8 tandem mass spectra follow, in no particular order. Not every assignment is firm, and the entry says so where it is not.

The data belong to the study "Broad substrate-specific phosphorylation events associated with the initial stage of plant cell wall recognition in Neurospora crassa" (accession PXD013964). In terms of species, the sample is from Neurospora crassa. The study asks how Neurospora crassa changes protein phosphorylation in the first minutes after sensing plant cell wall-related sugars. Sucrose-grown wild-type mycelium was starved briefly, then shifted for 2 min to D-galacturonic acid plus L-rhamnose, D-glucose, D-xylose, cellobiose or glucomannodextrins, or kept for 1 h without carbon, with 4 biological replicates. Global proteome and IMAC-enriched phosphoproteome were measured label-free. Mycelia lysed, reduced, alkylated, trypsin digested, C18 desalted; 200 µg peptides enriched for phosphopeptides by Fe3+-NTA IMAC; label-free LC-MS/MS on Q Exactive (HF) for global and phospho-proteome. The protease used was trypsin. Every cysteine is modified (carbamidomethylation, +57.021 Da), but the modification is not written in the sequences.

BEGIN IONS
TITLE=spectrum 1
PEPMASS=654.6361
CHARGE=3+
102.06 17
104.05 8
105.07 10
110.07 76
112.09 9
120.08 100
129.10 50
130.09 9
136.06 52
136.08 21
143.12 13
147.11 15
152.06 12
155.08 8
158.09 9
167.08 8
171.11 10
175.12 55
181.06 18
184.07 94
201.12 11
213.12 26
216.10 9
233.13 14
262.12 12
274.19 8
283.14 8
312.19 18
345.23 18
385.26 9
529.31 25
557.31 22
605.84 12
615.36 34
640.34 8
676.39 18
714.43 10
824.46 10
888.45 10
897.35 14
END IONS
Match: (ac)-AVVITSDDDT(ph)FFGSPLR
Confidence in the match: 0.40
Alternatives: (ac)-AVVITS(ph)DDDTFFGSPLR (prob. 0.30); (ac)-AVVIT(ph)SDDDTFFGSPLR (prob. 0.20)
Peak assignments for the leading candidate: 120.08 is Imm-F | 175.12 is y1 | 213.12 is b2 | 529.31 is y5 | 312.19 is b3 | 112.09 is Imm-R-17 | 158.09 is y1-17 | 385.26 is y3

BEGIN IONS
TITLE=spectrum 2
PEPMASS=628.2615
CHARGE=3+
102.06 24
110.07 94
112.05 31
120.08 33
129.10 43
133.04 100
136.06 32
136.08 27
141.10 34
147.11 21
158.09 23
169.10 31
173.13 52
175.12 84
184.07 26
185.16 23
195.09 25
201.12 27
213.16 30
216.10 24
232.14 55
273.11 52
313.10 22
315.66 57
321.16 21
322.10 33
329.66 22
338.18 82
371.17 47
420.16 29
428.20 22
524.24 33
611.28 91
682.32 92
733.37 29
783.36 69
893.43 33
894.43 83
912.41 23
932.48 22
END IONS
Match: HGSHGS(ph)LTNETASGEYR
Confidence in the match: 0.55
Alternatives: HGS(ph)HGSLTNETASGEYR (prob. 0.45)
Peak assignments for the leading candidate: 110.07 is Imm-H | 682.32 is y6 | 611.28 is y5 | 175.12 is y1 | 338.18 is y2 | 783.36 is y7 | 273.11 is b6-98^2 | 322.10 is b6^2 | 524.24 is y4 | 420.16 is b8-18^2 | 136.08 is Imm-Y | 195.09 is b2 | 216.10 is int(TN) | 102.06 is Imm-E | 912.41 is y8 | 158.09 is y1-17 | 329.66 is b7-98^2 | 313.10 is b6-18^2 | 321.16 is y2-17

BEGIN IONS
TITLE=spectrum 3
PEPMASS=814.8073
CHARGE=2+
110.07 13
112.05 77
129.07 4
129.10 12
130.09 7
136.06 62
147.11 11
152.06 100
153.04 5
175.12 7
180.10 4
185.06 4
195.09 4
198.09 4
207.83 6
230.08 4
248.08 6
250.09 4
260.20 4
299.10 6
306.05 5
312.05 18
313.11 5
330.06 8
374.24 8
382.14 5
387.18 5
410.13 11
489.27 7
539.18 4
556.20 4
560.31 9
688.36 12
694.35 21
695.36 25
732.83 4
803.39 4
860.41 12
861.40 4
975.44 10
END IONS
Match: AGS(ph)DNEDGDGAADNIK
Confidence in the match: 0.99
Peak assignments: 688.36 is y7 | 860.41 is y9 | 129.10 is y1-18 | 147.11 is y1 | 975.44 is y10 | 560.31 is y5 | 374.24 is y3 | 489.27 is y4 | 130.09 is y1-17 | 313.11 is b4-98 | 260.20 is y2 | 198.09 is b3-98 | 556.20 is b6-98 | 803.39 is y8 | 129.07 is b2

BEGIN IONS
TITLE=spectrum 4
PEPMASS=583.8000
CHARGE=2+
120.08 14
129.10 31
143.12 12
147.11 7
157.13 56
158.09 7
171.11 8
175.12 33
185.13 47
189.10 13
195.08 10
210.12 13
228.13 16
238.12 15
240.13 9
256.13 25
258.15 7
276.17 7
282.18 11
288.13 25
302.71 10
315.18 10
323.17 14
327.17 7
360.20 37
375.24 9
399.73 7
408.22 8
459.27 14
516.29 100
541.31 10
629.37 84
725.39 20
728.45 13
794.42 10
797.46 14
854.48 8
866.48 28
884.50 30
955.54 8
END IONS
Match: LASS(ph)VLGVGQR
Confidence in the match: 0.95
Peak assignments: 516.29 is y5 | 629.37 is y6 | 157.13 is a2 | 185.13 is b2 | 360.20 is y3 | 175.12 is y1 | 884.50 is y9-98 | 459.27 is y4 | 797.46 is y8-98 | 728.45 is y7 | 143.12 is int(LG-28) | 955.54 is y10-98 | 171.11 is int(LG) | 158.09 is y1-17

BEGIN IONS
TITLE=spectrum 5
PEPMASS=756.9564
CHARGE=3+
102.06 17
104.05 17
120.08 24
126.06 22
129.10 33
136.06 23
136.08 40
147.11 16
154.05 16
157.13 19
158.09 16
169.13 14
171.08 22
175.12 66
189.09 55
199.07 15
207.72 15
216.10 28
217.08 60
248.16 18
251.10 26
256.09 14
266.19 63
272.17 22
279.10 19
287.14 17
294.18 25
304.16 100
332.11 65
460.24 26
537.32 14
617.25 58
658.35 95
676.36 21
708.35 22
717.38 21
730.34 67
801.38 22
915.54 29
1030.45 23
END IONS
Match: SEDYMEDSALDNALS(ph)EDER
Confidence in the match: 0.90
Peak assignments: 304.16 is y2 | 730.34 is y6-98 | 175.12 is y1 | 332.11 is b3 | 217.08 is b2 | 617.25 is y5-98 | 189.09 is a2 | 136.08 is Imm-Y | 251.10 is int(DY-28) | 1030.45 is y9-98 | 801.38 is y7-98 | 279.10 is int(DY) | 102.06 is Imm-E | 104.05 is Imm-M | 287.14 is y2-17 | 158.09 is y1-17 | 199.07 is b2-18

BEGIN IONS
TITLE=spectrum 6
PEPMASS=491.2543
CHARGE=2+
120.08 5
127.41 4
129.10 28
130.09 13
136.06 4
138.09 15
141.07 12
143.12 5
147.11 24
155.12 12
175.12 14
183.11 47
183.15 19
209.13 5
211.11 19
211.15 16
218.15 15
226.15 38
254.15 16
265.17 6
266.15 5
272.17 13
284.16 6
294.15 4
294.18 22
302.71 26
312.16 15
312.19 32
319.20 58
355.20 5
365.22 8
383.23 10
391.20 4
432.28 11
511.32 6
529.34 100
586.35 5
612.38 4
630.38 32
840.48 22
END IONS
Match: AS(ph)ITPITAK
Confidence in the match: 0.99
Peak assignments: 529.34 is y5 | 319.20 is y3 | 630.38 is y6 | 312.19 is int(ITP) | 129.10 is y1-18 | 147.11 is y1 | 294.18 is int(ITP-18) | 183.15 is int(PI-28) | 211.15 is int(PI) | 254.15 is b3-98 | 218.15 is y2 | 130.09 is y1-17 | 141.07 is b2-98 | 432.28 is y4 | 383.23 is int(PITA) | 511.32 is y5-18 | 265.17 is y5^2 | 355.20 is b4-98

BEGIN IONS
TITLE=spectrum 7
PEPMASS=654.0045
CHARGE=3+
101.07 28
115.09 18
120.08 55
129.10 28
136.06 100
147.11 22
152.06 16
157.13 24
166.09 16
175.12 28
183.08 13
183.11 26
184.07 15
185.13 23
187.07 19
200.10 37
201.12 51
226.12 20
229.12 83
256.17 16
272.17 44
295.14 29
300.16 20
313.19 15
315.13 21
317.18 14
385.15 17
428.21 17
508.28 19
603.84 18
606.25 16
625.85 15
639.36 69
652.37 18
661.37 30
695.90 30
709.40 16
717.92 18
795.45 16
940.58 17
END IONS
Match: LDAQLAALSLGTS(ph)PNRPR
Confidence in the match: 0.75
Alternatives: LDAQLAALS(ph)LGTSPNRPR (prob. 0.10); LDAQLAALSLGT(ph)SPNRPR (prob. 0.05)
Peak assignments for the leading candidate: 229.12 is b2 | 639.36 is y5 | 201.12 is a2 | 272.17 is y2 | 661.37 is y13-98^2 | 101.07 is Imm-Q | 175.12 is y1 | 315.13 is int(DAQ) | 300.16 is b3 | 717.92 is y14-98^2 | 428.21 is b4 | 256.17 is int(LAA) | 313.19 is int(AQL) | 625.85 is y12-98^2

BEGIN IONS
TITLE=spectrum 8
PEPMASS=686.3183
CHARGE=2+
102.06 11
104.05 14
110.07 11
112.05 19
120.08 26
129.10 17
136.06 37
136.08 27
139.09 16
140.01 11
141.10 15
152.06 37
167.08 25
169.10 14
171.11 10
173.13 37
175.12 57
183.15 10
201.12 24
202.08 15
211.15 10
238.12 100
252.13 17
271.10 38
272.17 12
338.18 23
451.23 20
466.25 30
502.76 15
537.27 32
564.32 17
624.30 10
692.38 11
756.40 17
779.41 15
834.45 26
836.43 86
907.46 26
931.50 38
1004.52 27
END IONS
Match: LSS(ph)PAGSQIFER
Confidence in the match: 0.99
Peak assignments: 836.43 is y7 | 175.12 is y1 | 173.13 is a2 | 537.27 is y10-98^2 | 1004.52 is y9 | 907.46 is y8 | 120.08 is Imm-F | 201.12 is b2 | 451.23 is y3 | 564.32 is y4 | 779.41 is y6 | 502.76 is y9^2 | 102.06 is Imm-E | 692.38 is y5